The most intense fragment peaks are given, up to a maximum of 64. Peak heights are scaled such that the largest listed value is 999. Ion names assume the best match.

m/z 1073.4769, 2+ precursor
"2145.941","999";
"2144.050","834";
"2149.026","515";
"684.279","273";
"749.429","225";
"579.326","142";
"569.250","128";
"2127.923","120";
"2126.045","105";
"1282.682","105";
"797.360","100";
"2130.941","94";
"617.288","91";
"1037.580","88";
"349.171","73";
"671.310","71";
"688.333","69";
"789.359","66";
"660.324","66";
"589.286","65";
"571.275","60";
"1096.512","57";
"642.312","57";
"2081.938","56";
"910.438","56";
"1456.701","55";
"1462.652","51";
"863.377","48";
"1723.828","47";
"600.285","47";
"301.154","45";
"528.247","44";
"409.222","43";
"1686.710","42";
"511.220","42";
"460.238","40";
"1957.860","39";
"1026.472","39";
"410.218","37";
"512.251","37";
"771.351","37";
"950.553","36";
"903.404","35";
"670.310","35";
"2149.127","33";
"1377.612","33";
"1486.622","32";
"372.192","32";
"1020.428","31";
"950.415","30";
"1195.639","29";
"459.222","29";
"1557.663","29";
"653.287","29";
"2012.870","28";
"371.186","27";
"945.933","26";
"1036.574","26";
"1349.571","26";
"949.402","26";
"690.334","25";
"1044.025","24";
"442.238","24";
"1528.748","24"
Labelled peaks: 349.171 is y2 +C[Propionamide]R, 569.250 is y4 +GY, 684.279 is y5 +D, 797.360 is y6 +I, 910.438 is y7 +L, 1096.512 is y9 +AD, 1486.622 is y12 +ENM[Oxidation], 1557.663 is y13 +A, 1686.710 is y14 +E, 1957.860 is y17 +SLA, 460.238 is b5, 589.286 is b6 +E, 660.324 is b7 +A, 789.359 is b8 +E, 903.404 is b9 +N, 1349.571 is b13, 1462.652 is b14 +I, 371.186 is b4-H2O, 442.238 is b5-H2O, 571.275 is b6-H2O, 642.312 is b7-H2O, 771.351 is b8-H2O, 2145.941 is p
Hits:
* TSSLAEAENM[Oxidation]ADLIDGYC[Propionamide]R 0.99
Modified residues: oxidation on M10 and propionamide on C18; Error: +1.8 ppm; Matched intensity: 41%; Cleavages seen: 12 of 18; Observed mass: 2144.939 Da

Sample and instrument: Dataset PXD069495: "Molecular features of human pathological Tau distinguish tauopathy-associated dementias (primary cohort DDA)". The sample comes from Homo sapiens. Sample conditions: material: cerebral cortex; clinical group: chronic traumatic encephalopathy; extract: sarkosyl-insoluble fraction. Proteins were cut into peptides with trypsin. The experiment used timsTOF Pro as its mass spectrometer.